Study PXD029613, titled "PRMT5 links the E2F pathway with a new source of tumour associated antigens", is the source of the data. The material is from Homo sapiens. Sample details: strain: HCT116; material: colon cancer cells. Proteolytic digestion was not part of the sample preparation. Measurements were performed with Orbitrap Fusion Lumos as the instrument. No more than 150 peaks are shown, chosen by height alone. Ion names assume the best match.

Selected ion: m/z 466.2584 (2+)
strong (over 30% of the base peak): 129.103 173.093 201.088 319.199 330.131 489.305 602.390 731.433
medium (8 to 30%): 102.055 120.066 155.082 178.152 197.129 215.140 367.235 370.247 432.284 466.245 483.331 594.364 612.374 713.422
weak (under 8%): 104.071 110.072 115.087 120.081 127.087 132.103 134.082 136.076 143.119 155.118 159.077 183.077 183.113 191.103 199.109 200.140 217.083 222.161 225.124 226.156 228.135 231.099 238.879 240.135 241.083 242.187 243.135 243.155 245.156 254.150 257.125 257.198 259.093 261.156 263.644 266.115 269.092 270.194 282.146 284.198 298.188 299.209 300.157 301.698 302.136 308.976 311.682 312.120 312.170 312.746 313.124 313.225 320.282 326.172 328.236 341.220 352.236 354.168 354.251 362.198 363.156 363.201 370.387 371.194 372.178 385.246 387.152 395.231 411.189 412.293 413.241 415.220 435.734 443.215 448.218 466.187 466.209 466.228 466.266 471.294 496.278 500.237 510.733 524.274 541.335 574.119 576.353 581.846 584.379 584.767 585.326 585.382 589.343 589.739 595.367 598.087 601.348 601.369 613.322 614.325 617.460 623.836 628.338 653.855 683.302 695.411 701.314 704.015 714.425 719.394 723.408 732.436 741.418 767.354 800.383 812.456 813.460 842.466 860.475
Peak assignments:
- y1+ +T, 120.066
- y2+ +A, 191.103
- y3+ +K, 319.199
- y4+ +I, 432.284
- y5+ +G, 489.305
- y5++, 245.156
- y6+ +I, 602.390
- y6++, 301.698
- y7+ +E, 731.433
- y8+ +E, 860.475
- b2+ +AE, 201.088
- b3+ +E, 330.131
- b4+ +I, 443.215
- b5+ +G, 500.237
- b6+ +I, 613.322
- b7+ +K, 741.418
- b8+ +A, 812.456
- y1-H2O+, 102.055
- y5-H2O+, 471.294
- y6-H2O+, 584.379
- y7-H2O+, 713.422
- y8-H2O+, 842.466
- b2-H2O+, 183.077
- b3-H2O+, 312.120
- b7-H2O+, 723.408
- a2+, 173.093
- a3+, 302.136
- a4+, 415.220
- a6+, 585.326
- internal KA, 200.140
- internal EI-CO, 215.140
- internal EI-H2O, 225.124
- internal EE-CO, 231.099
- internal EE-H2O, 241.083
- internal IK, 242.187
- internal EI, 243.135
- internal EE, 259.093
- internal EIG-H2O, 282.146
- internal IGI, 284.198
- internal GIK, 299.209
- internal EIG, 300.157
- internal IKA, 313.225
- internal EEI-H2O, 354.168
- internal GIKA, 370.247
- internal EEI, 372.178
- internal IGIK, 412.293
- internal EIGI, 413.241
- b3-H2O+ iso1, 313.124
- y6-H2O+ iso1, 585.382
- b6+ iso1, 614.325
- y7-H2O+ iso1, 714.425
- y7+ iso1, 732.436
- b8+ iso1, 813.460
ID: AEEIGIKAT [0.99]
Formula: C40H70N10O15; Mass error: +0.0 ppm; Explained intensity: 67%; Bonds covered: 8 of 8; Protein's organism: Homo sapiens; Measured neutral mass: 930.502 Da